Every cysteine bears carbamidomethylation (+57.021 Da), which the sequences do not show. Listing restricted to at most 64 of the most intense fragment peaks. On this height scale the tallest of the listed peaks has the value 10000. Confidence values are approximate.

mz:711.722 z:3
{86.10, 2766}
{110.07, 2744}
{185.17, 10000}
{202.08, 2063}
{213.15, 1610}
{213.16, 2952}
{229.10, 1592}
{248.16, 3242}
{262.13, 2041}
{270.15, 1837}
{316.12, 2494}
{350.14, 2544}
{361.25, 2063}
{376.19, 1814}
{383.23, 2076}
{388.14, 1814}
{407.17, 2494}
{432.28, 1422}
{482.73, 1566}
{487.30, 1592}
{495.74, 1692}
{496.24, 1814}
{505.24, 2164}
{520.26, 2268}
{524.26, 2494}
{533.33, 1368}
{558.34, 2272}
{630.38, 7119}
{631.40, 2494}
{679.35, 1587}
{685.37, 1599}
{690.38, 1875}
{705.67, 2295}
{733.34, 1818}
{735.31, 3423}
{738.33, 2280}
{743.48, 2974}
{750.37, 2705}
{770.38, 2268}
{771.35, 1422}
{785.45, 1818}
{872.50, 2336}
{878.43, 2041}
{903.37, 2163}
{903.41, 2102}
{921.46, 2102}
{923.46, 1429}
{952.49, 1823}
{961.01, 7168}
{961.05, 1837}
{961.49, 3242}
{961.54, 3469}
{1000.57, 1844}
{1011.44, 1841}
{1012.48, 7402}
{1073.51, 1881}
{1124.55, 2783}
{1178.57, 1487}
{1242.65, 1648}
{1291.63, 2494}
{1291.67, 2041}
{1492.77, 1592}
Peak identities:
y2+ +TK	248.16
y3+ +L	361.25
y4+ +A	432.28
y5+ +T	533.33
y6+ +P	630.38
y8+ +EL	872.50
y9+ +Q	1000.57
y11+ +NQ	1242.65
y12++ +H	690.38
y17++	961.01
b2+ +LV	213.16
y17-NH3++	952.49
a2+	185.17
internal SNN	316.12
internal LPTA	383.23
immonium L/I	86.10
immonium H	110.07
Best hit: LVSNNILHNQQELPTALTK
Probability correct: 0.99
Close rivals: nothing close
Modified residues: none; Chemical formula: C93H157N27O30; Theoretical neutral mass: 2132.1590 Da; Explained intensity: 35%; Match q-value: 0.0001; Protein match: Reticulon-4 (RTN4, Q9NQC3); Residues: 334-352; Protein's organism: Homo sapiens; Order taken from the database: L1-V2, S3-L7, N9-Q10, E12-L13, T18-K19

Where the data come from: The origin of the sample is Homo sapiens. Shotgun proteome profiling of a human induced pluripotent stem cell line using a long monolithic silica C18 column without prefractionation. Replicate injections were measured to build a protein database; no experimental comparison is designed. Sample details: material: induced pluripotent stem cells; strain: 32R1-P32. Peptides were produced with trypsin as the protease. Recorded on TripleTOF 5600.